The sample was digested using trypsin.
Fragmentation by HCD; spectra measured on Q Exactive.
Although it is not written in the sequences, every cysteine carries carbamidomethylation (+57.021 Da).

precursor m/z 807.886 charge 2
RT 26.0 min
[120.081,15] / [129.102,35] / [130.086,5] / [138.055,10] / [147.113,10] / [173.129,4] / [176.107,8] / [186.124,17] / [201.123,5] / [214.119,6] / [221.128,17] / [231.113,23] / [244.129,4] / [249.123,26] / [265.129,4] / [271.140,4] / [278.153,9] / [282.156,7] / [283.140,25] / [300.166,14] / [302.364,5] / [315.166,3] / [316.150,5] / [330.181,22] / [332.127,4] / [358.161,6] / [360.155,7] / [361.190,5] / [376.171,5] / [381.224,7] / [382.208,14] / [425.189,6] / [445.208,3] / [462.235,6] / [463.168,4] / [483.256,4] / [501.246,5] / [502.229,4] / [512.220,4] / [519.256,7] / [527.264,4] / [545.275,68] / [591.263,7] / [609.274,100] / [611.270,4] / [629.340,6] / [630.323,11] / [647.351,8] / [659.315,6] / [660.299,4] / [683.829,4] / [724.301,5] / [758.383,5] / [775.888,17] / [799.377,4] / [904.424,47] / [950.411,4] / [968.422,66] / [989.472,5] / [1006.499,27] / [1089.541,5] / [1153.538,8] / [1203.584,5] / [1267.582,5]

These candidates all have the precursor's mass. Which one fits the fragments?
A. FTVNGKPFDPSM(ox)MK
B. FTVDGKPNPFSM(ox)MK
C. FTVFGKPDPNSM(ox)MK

(A)
Series b and y, matched ions: 15 for A, 7 for B and 7 for C.

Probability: 95%
Other candidates: FTVNGKPFDPSMM(ox)K (confidence 5%)
Interpreted peaks, assuming the first:
609.274  y5
545.275  y5-CH4SO
968.422  y8
904.424  y8-CH4SO
129.102  y1-H2O
1006.499  b9
249.123  b2
231.113  b2-H2O
330.181  b3-H2O
221.128  a2
775.888  prec-CH4SO 2+
186.124  internal GK
120.081  immonium F
300.166  internal NGK
630.323  b6-NH3
147.113  y1
278.153  y2
647.351  b6
1153.538  y10
360.155  internal PFD
519.256  b5
591.263  y5-H2O
462.235  b4
425.189  y3
214.119  internal VN
629.340  b6-H2O
1089.541  y10-CH4SO
130.086  y1-NH3
201.123  internal TV
989.472  b9-NH3
1203.584  y11-CH4SO
501.246  b5-H2O
1267.582  y11
361.190  y3-CH4SO
724.301  y6
173.129  internal TV-CO
332.127  internal PSM(ox)
463.168  internal PSM(ox)M
950.411  y8-H2O
683.829  y12 2+
502.229  b5-NH3
271.140  internal VNG
660.299  y6-CH4SO
799.377  prec-NH3 2+
512.220  y4
445.208  b4-NH3
315.166  internal TVN